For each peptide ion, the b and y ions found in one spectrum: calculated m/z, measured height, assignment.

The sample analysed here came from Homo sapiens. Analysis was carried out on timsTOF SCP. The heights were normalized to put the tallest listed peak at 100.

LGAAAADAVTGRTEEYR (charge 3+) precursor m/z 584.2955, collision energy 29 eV
242.150[24] b3+
313.187[19] b4+
338.182[23] y2+
384.224[9] b5+
455.261[17] b6+
506.246[37] y8++
555.781[25] y9++
570.288[16] b7+
578.309[37] b13++
591.299[30] y10++
641.325[18] b8+
648.813[39] y11++
684.331[49] y12++
697.315[15] y5+
719.850[46] y13++
755.368[45] y14++
790.887[39] y15++
819.398[100] y16++

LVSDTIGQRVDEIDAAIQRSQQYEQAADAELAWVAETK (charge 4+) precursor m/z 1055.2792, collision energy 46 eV
377.203[100] y3+
448.240[99] y4+
547.309[35] y5+
733.388[64] y6+
804.425[81] y7+
917.509[45] y8+
1046.552[8] y9+
1117.589[90] y10+
1374.690[45] y13+

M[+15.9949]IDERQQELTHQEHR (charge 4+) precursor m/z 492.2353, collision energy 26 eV
441.220[44] y3+
460.738[100] y7++
569.279[57] y4+
653.318[78] y10++
706.338[39] y5+

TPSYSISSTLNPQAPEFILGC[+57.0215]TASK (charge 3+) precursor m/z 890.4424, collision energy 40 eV
406.230[53] y4+
536.235[69] b5+
566.260[49] y5+
611.810[100] y11++
623.282[61] y6+
647.329[81] y12++
649.319[39] b6+
736.351[81] b7+
736.366[46] y7+
759.885[46] y14++
823.383[37] b8+
849.450[47] y8+
924.431[53] b9+
996.518[33] y9+
1011.004[13] y19++
1037.515[48] b10+
1151.558[57] b11+
1222.614[44] y11+
1293.651[44] y12+

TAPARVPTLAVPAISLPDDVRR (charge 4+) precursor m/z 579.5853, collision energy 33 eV
215.648[43] y3++
270.145[40] b3+
347.206[8] b7++
379.201[60] y6++
430.288[77] y3+
435.743[30] y7++
454.272[62] b9++
479.259[59] y8++
489.790[21] b10++
497.283[52] b5+
535.801[62] y9++
545.315[34] y4+
571.320[100] y10++
596.352[44] b6+
619.846[98] y11++
623.369[32] b13++
669.380[39] y12++
693.404[33] b7+
704.899[10] y13++
757.395[50] y6+
794.452[24] b8+
870.479[30] y7+
907.536[28] b9+
910.025[23] y17++
957.511[21] y8+
978.573[53] b10+
1070.595[30] y9+
1077.641[25] b11+
1238.685[19] y11+

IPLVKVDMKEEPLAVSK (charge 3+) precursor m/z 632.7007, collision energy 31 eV
234.145[76] y2+
307.697[100] y6++
404.250[47] y4+
423.297[50] b4+
551.392[47] b5+
566.308[88] y10++
577.336[68] b10++
614.387[48] y6+
743.430[62] y7+
765.487[35] b7+
831.979[37] b15++
843.479[57] y15++
872.472[83] y8+
892.005[85] y16++
1131.608[42] y10+
1246.635[30] y11+

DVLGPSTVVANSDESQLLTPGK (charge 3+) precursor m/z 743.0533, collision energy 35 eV
301.187[64] y3+
328.187[15] b3+
402.235[100] y4+
515.319[53] y5+
587.801[85] y11++
628.403[7] y6+
868.477[46] b9+
1007.029[95] y20++

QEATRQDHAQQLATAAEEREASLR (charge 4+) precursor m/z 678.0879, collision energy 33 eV
430.733[100] y7++
446.272[62] y4+
483.723[70] b8++
519.242[76] b9++
566.291[57] y10++
575.315[30] y5+
583.271[52] b10++
616.815[71] y11++
647.300[62] b11++
652.334[70] y12++
703.842[52] b12++
708.876[58] y13++
739.361[57] b13++
772.905[48] y14++
825.403[36] b15++
829.380[65] b7+
836.934[42] y15++
872.453[70] y16++
925.443[5] b17++
966.439[51] b8+